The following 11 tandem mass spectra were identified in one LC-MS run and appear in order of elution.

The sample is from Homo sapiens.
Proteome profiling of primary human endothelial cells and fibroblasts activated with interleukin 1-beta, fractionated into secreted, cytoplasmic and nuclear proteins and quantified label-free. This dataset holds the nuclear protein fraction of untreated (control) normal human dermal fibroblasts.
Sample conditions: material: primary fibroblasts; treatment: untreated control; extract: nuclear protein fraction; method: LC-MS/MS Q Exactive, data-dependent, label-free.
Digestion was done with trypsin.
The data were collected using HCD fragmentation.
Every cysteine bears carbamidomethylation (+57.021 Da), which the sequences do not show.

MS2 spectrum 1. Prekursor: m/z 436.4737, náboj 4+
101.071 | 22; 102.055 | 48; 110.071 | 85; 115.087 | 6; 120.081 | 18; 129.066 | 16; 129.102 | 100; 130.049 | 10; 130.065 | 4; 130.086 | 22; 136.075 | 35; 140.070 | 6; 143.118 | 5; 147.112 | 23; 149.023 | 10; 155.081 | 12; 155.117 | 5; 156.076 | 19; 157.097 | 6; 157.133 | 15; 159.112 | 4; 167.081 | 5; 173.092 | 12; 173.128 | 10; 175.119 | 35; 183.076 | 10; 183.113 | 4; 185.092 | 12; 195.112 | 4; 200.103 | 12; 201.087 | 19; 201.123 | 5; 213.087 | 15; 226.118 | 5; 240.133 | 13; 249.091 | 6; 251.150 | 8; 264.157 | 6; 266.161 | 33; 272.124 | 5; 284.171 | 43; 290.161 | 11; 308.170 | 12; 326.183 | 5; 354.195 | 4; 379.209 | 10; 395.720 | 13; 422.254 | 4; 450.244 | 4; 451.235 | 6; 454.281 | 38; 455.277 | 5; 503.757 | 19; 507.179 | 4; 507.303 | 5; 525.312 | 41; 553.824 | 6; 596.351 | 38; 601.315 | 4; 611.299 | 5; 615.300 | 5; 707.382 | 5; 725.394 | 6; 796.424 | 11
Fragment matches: 101.071 imm Q; 102.055 imm E; 110.071 imm H; 129.102 y1-H2O; 130.086 y1-NH3; 147.112 y1; 185.092 b2-CH4SO; 200.103 int. AAG; 249.091 b2; 266.161 y2-H2O; 272.124 int. AEA; 284.171 y2; 290.161 y6-NH3++; 308.170 int. GLH; 354.195 y7-H2O++; 379.209 int. AGLH; 454.281 y4; 507.179 b4; 525.312 y5; 596.351 y6; 707.382 y7-H2O; 725.394 y7; 796.424 y8
Assignment: M[Oxidation]TEEKLAQAEAAGLHK [99%]
Molecular formula: C73H123N21O26S; Bonds covered: 9 of 15; Source protein: DNA topoisomerase 2-beta (TOP2B, Q02880)

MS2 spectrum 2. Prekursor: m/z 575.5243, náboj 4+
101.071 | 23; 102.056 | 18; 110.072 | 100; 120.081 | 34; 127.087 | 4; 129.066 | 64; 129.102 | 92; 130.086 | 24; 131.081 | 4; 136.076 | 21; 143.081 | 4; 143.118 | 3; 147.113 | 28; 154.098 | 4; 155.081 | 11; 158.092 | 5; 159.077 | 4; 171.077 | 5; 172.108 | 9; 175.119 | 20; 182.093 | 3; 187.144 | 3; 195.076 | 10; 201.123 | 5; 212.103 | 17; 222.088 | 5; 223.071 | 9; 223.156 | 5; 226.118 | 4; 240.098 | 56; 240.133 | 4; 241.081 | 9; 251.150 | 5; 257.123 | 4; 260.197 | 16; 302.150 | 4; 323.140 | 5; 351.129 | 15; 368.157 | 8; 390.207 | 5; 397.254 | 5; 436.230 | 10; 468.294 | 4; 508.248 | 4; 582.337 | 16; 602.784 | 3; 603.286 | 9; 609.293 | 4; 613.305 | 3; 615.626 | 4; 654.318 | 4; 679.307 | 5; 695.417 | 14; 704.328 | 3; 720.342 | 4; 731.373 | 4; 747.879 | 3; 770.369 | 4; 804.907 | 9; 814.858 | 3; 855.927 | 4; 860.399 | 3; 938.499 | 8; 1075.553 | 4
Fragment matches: 101.071 imm Q; 102.056 a1; 110.072 imm H; 120.081 imm F; 129.102 y1-H2O; 130.086 y1-NH3; 131.081 int. AS-CO; 147.113 y1; 159.077 int. AS; 223.156 int. HI-CO; 240.098 b2-H2O; 241.081 b2-NH3; 251.150 int. HI; 257.123 int. QQ; 260.197 y2; 368.157 b3-H2O; 397.254 y3; 436.230 int. LNAH; 468.294 y4; 582.337 y5; 695.417 y6; 731.373 y12-H2O++; 804.907 y13++; 938.499 y8; 1075.553 y9
Assignment: EQQASM[Oxidation]EEKFHNELNAHIK [99%]
Molecular formula: C97H151N29O34S; Bonds covered: 9 of 18; Source protein: Nucleoprotein TPR (TPR, P12270)

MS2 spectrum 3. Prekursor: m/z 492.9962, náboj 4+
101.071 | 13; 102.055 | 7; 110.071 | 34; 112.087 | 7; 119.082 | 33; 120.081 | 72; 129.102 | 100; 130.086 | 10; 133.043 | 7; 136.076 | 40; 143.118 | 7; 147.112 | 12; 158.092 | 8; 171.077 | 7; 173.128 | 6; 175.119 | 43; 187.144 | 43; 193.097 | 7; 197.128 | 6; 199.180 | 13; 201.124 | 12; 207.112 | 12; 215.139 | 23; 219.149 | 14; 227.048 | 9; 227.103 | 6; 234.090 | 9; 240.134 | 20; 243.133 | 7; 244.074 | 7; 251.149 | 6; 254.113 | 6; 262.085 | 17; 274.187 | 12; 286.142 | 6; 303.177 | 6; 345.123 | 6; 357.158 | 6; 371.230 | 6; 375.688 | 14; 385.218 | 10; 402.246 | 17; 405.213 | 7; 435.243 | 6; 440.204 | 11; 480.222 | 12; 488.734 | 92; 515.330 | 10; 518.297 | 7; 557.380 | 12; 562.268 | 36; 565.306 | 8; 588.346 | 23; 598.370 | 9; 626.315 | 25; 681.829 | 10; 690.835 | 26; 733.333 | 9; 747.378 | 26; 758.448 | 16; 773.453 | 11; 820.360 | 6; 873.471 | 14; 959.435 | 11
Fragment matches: 102.055 imm E; 112.087 imm R-NH3; 120.081 imm F; 133.043 imm C(cam); 158.092 y1-NH3; 175.119 y1; 234.090 a2; 244.074 b2-H2O; 262.085 b2; 345.123 b3-H2O; 371.230 int. LEK; 375.688 y6++; 405.213 int. EKF; 440.204 y7++; 480.222 y8-NH3++; 488.734 y8++; 518.297 int. LEKF; 562.268 y9++; 626.315 y10++; 681.829 y11-H2O++; 690.835 y11++; 733.333 y6-NH3; 747.378 y12++; 959.435 y8-NH3
Assignment: TCTLLEKFPETTGCRR [99%]
Molecular formula: C82H137N25O27S2; Bonds covered: 9 of 15; Source protein: Aspartyl/asparaginyl beta-hydroxylase (ASPH, Q12797)

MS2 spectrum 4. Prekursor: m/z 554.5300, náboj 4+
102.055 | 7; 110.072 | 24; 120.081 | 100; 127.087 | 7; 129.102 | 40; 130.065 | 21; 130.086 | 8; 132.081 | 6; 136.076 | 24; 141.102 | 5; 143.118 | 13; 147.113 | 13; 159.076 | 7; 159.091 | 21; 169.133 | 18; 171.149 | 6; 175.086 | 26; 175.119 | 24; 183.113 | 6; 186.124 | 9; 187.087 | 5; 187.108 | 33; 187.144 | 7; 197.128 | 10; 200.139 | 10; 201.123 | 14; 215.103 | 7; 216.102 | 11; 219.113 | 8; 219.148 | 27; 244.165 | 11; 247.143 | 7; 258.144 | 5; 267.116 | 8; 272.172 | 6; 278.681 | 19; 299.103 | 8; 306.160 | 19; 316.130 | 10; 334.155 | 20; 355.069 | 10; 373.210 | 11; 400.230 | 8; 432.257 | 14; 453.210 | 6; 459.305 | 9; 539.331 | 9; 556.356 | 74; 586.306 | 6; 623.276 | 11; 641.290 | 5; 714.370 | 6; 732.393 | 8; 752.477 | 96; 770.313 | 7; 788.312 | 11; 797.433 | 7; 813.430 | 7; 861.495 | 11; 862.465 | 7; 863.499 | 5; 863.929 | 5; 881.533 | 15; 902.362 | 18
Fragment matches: 102.055 imm E; 110.072 imm H; 120.081 imm F; 159.091 imm W; 169.133 int. PV-CO; 175.119 y1; 183.113 int. VT-H2O; 186.124 y5+++; 187.108 a2; 197.128 int. PV; 201.123 int. VT; 215.103 b2; 219.148 y6+++; 247.143 int. VF; 278.681 y5++; 306.160 int. FW-CO; 316.130 int. WE; 334.155 int. FW; 432.257 y8-H2O++; 453.210 b4; 459.305 y4; 539.331 y5-NH3; 556.356 y5; 623.276 b6-H2O; 641.290 b6; 752.477 y7; 770.313 b7-H2O; 902.362 b8
Assignment: DVTHSTM[Oxidation]NVFWEPVPGKVR [99%]
Molecular formula: C99H151N27O29S; Bonds covered: 9 of 18; Source protein: Collagen alpha-1(XII) chain (COL12A1, Q99715)

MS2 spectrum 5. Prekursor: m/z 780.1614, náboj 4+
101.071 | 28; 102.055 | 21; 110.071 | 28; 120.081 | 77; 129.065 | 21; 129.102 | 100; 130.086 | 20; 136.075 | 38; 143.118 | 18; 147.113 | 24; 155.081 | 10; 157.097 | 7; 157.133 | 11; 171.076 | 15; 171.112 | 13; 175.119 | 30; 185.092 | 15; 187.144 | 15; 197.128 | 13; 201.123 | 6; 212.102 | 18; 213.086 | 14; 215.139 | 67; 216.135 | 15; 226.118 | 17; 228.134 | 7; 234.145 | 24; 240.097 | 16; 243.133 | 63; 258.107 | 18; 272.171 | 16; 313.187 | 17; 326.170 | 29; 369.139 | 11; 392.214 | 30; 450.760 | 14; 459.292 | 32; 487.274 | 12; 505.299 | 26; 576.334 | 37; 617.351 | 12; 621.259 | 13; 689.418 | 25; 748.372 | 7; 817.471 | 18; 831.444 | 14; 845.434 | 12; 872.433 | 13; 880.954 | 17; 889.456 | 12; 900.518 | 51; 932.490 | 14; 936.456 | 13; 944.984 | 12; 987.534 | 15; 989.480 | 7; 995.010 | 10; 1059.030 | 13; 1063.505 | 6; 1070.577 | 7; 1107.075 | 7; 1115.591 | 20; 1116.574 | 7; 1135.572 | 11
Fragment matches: 101.071 imm Q; 102.055 imm E; 129.102 y1-H2O; 130.086 y1-NH3; 147.113 y1; 215.139 a2; 216.135 y2-H2O; 234.145 y2; 243.133 b2; 313.187 int. QIA; 392.214 y4; 505.299 y5; 576.334 y6; 689.418 y7; 817.471 y8; 845.434 y15++; 872.433 y16-NH3++; 880.954 y16++; 944.984 y17++; 1059.030 y19++; 1107.075 y20-NH3++; 1115.591 y20++
Assignment: LEEQLM[Oxidation]KLEVQATDREENKQIALGTSK [99%]
Molecular formula: C131H225N37O48S; Bonds covered: 13 of 26; Source protein: DNA topoisomerase 1 (TOP1, P11387)

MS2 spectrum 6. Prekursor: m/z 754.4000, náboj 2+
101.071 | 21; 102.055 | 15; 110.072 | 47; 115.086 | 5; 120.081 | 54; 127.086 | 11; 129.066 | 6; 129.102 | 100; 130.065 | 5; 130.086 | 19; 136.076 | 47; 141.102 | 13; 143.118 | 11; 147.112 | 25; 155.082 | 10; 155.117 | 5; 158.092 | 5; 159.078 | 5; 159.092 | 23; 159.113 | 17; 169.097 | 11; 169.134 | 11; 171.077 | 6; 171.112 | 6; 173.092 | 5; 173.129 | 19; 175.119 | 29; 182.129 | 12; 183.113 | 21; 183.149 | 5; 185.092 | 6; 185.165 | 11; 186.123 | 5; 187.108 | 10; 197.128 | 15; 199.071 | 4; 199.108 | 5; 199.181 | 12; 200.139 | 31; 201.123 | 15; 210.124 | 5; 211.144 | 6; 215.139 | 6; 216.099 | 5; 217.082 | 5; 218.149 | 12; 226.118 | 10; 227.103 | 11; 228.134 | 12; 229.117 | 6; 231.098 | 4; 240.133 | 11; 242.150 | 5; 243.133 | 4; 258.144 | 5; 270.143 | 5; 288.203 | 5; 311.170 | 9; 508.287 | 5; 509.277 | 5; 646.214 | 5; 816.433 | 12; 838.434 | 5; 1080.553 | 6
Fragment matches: 101.071 a1; 102.055 imm E; 120.081 imm F; 129.102 y1-H2O; 130.086 y1-NH3; 147.112 y1; 200.139 a2; 201.123 y2-NH3; 210.124 b2-H2O; 218.149 y2; 228.134 b2; 311.170 b3-H2O; 509.277 y5; 838.434 y8; 1080.553 y10
Assignment: QVTVELTVEGSFAK [90%]
Molecular formula: C67H110N16O23; Bonds covered: 6 of 13; Source protein: Myosin light chain kinase, smooth muscle (MYLK, Q15746)

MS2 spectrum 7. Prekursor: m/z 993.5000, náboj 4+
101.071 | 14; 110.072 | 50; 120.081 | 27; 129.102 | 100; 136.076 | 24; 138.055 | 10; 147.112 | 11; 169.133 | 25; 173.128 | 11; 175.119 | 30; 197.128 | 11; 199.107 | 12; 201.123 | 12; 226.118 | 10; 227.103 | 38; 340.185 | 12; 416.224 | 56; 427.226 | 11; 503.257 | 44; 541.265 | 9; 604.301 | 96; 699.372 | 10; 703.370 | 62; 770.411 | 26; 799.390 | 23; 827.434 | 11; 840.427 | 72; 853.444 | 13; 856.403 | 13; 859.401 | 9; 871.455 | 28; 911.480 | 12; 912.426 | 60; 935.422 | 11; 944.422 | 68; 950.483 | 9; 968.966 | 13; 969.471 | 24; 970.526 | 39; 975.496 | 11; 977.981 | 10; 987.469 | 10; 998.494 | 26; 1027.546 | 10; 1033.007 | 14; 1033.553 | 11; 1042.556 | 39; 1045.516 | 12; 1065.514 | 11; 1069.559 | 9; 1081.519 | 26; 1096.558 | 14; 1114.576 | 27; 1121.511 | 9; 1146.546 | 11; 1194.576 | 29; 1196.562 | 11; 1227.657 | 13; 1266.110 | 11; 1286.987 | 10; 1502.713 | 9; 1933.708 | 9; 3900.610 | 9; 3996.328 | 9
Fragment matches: 110.072 imm H; 173.128 int. TV-CO; 175.119 y1; 199.107 int. PE-CO; 201.123 int. TV; 227.103 int. PE; 340.185 int. IPE; 416.224 b4; 427.226 b9-H2O++; 503.257 y5; 604.301 y6; 699.372 b7; 703.370 y7; 770.411 b8; 799.390 b16-H2O++; 840.427 y8; 853.444 b9-H2O; 871.455 b9; 912.426 y18-CH4SO++; 935.422 y18-H2O++; 944.422 y18++; 970.526 b10; 998.494 y10; 1027.546 b11; 1033.553 b20-H2O++; 1042.556 b20++; 1096.558 b12-H2O; 1114.576 b12; 1196.562 y12-CH4SO; 1227.657 b13; 1502.713 b15
Assignment: TSRAPSVATVGSICDLNLKIPEINSSDM[Oxidation]SAHVTSPSGR [90%]
Molecular formula: C164H276N50O60S2; Bonds covered: 16 of 37; Source protein: Filamin-B (FLNB, O75369)

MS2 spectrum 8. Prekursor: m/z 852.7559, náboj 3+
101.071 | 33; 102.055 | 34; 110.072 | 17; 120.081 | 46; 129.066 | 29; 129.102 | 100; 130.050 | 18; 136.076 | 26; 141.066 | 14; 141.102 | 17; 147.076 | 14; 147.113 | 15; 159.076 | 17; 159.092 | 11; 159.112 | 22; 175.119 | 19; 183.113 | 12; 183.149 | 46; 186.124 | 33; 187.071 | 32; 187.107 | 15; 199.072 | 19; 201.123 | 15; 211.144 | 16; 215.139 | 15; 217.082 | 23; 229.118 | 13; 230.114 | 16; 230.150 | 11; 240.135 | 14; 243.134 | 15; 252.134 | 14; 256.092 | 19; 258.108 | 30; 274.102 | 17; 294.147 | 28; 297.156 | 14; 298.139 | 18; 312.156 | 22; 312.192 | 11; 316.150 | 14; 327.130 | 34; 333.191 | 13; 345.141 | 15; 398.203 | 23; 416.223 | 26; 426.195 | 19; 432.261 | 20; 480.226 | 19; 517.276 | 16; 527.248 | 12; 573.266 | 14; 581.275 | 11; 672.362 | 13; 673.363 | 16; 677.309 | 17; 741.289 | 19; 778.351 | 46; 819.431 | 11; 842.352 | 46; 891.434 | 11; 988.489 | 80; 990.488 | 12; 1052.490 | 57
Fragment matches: 101.071 a2; 102.055 imm E; 120.081 imm F; 129.066 b2; 129.102 y1-H2O; 147.113 y1; 159.092 imm W; 230.114 a3; 230.150 y2-CH4SO; 256.092 int. GES-H2O; 258.108 b3; 274.102 int. GES; 294.147 y2; 298.139 int. ESV-H2O; 312.192 int. PIT; 316.150 int. ESV; 327.130 b4-H2O; 333.191 int. FGK; 345.141 b4; 426.195 b5-H2O; 432.261 int. FGKV; 480.226 y3; 517.276 y4-CH4SO; 573.266 int. PITCT; 581.275 y4; 677.309 y5-CH4SO; 778.351 y6-CH4SO; 842.352 y6; 891.434 y7-CH4SO; 988.489 b19++; 1052.490 y8
Assignment: AGESVELFGKVTGTQPITCTWM[Oxidation]K [90%]
Molecular formula: C112H178N28O36S2; Bonds covered: 9 of 22; Source protein: Myosin light chain kinase, smooth muscle (MYLK, Q15746)

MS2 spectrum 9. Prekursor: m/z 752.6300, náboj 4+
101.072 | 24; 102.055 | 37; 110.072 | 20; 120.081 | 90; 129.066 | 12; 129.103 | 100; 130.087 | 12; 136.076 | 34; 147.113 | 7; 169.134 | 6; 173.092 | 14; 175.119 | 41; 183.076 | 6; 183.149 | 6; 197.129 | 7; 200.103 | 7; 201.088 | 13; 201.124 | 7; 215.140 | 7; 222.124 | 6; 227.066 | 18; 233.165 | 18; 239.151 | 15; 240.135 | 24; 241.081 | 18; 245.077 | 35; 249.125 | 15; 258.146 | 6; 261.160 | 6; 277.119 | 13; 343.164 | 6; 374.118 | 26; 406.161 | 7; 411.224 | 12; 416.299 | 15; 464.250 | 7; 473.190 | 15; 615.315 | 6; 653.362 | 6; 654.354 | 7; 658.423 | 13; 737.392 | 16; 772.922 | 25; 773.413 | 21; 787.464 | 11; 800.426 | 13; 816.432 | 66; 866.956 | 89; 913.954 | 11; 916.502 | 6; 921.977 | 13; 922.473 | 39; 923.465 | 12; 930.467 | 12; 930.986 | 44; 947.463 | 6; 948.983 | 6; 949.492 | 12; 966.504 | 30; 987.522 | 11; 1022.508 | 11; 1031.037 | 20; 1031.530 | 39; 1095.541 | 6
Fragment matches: 101.072 a1; 102.055 imm E; 120.081 imm F; 173.092 int. TA; 175.119 y1; 183.076 int. AE-H2O; 197.129 int. LT-H2O; 200.103 int. AQ; 201.088 int. AE; 215.140 int. LT; 239.151 b2-H2O; 240.135 b2-NH3; 249.125 int. EF-CO; 258.146 int. EK; 277.119 int. EF; 406.161 int. EFE; 416.299 y3; 653.362 b6-H2O; 654.354 b6-NH3; 658.423 y5; 737.392 y11++; 772.922 y12++; 787.464 y6; 800.426 b7-H2O; 816.432 y13++; 866.956 y14++; 916.502 y7; 921.977 y15-H2O++; 922.473 y15-NH3++; 930.467 b8-NH3; 930.986 y15++; 966.504 y16++; 1022.508 y17-NH3++; 1031.037 y17++; 1031.530 y17++ isotope; 1095.541 y18++
Assignment: QKLTAEFEEAQTSACRLQEELEKLR [90%]
Molecular formula: C127H211N37O45S; Bonds covered: 13 of 24; Source protein: Ribosome-binding protein 1 (RRBP1, Q9P2E9)

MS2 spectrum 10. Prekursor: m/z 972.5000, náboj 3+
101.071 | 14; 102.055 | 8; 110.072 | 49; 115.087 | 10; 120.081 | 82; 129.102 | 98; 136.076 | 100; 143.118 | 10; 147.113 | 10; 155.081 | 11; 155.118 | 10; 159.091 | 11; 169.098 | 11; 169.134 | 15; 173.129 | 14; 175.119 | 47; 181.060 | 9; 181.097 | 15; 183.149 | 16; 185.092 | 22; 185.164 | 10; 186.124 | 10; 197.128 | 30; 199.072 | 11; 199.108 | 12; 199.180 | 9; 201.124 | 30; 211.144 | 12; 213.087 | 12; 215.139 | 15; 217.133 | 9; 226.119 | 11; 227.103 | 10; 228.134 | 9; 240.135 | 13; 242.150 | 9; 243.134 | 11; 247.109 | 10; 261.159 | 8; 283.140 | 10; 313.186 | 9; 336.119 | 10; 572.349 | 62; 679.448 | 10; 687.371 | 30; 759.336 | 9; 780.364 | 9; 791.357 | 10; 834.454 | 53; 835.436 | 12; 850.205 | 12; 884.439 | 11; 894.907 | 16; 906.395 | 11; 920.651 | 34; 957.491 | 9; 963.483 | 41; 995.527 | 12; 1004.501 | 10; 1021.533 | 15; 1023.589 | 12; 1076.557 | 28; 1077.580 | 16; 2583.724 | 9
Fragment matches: 101.071 imm Q; 102.055 imm E; 110.072 imm H; 120.081 imm F; 136.076 imm Y; 173.129 a2; 175.119 y1; 201.124 b2; 215.139 int. LE-CO; 228.134 int. IN; 242.150 int. QL; 243.134 int. LE; 336.119 int. YGD; 572.349 y5; 687.371 y6; 834.454 y7; 963.483 y8; 1004.501 b11-NH3; 1021.533 b11; 1076.557 y9
Assignment: VTVGSIAHQAGLEYGDQLLEFN[Deamidated]GINLR [90%]
Molecular formula: C129H203N35O42; Bonds covered: 8 of 26; Source protein: Disks large homolog 5 (DLG5, Q8TDM6)

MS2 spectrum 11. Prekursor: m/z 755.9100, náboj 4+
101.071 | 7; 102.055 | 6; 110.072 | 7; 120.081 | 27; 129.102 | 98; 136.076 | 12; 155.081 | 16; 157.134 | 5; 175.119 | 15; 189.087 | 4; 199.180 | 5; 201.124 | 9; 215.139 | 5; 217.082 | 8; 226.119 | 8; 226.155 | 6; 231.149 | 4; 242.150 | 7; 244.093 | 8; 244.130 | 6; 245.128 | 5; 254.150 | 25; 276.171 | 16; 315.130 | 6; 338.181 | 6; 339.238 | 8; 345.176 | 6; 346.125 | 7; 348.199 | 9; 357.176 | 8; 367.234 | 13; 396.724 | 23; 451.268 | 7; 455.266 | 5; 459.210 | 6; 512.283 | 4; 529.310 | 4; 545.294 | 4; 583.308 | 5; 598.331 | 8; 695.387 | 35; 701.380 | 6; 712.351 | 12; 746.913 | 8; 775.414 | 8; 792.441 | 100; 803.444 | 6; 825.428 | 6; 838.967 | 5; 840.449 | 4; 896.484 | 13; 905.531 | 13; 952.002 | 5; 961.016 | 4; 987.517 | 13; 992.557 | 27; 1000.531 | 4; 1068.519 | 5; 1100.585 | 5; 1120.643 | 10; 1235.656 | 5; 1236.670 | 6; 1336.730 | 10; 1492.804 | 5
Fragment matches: 101.071 imm Q; 102.055 imm E; 120.081 imm F; 136.076 imm Y; 155.081 int. PG; 175.119 y1; 189.087 int. SE-CO; 201.124 int. IS; 217.082 int. SE; 226.155 int. KP; 242.150 int. LQ; 244.093 int. QD; 244.130 int. DK; 245.128 int. PF; 254.150 int. PGV; 276.171 b2; 315.130 int. QDA; 338.181 y2; 345.176 int. TDK; 346.125 int. SEE; 348.199 y5++; 357.176 int. LQD; 367.234 int. PGVI; 396.724 y6++; 451.268 y3; 455.266 int. LPPF; 459.210 int. ISEE; 512.283 b5-NH3; 529.310 b5; 583.308 int. PGVISE; 598.331 y4; 695.387 y5; 746.913 y13++; 775.414 y6-NH3; 792.441 y6; 803.444 y14++; 838.967 y15++; 840.449 b8-H2O; 896.484 y16++; 905.531 y7; 952.002 y17-NH3++; 987.517 b9; 992.557 y8; 1100.585 b10; 1120.643 y9; 1235.656 y10; 1336.730 y11; 1492.804 y13
Assignment: FKPGVISEELQDALGVTDKSLPPFIYR with an M+1 precursor [90%]
Molecular formula: C140H219N33O41; Bonds covered: 19 of 26; Source protein: Zinc finger CCHC domain-containing protein 8 (ZCCHC8, Q6NZY4)